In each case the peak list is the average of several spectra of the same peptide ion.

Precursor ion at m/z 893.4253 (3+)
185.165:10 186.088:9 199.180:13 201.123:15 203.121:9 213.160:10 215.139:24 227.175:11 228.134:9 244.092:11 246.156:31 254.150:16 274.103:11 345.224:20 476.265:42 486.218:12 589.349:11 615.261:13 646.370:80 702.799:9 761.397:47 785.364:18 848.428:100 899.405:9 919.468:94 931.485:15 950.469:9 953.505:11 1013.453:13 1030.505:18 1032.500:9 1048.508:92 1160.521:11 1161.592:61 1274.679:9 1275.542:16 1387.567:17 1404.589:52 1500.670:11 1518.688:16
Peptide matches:
#1 IEN[+0.9840]QEGLNNFDEILEASDGIMVAR (confidence 99%)
Chemical formula: C113H180N30O43S
Bonds covered: 18 of 23
From protein: Pyruvate kinase I (pykF, P0AD61)
Protein's organism: Escherichia coli
Order not shown by the fragments: I1-Q4, G6-L7, A23-R24
Matched peaks:
y2 +AR: 246.156
y3 +V: 345.224
y4 +M: 476.265
y5 +I: 589.349
y6 +G: 646.370
y7 +D: 761.397
y8 +S: 848.428
y9 +A: 919.468
y10 +E: 1048.508
y11 +L: 1161.592
y12 +I: 1274.679
y19(2+): 1032.500
b4: 486.218
b5 +E: 615.261
b7 +GL: 785.364
b8 +N: 899.405
b9 +N: 1013.453
b10 +F: 1160.521
b11 +D: 1275.542
b12 +E: 1404.589
y10-H2O: 1030.505
b12-NH3: 1387.567
a2: 215.139
internal-IL-CO: 199.180
internal-IL: 227.175
internal-LN: 228.134
internal-N[+0.9840]Q: 244.092
internal-ASD: 274.103

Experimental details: The sample originates from Escherichia coli. Peptides were fragmented with HCD.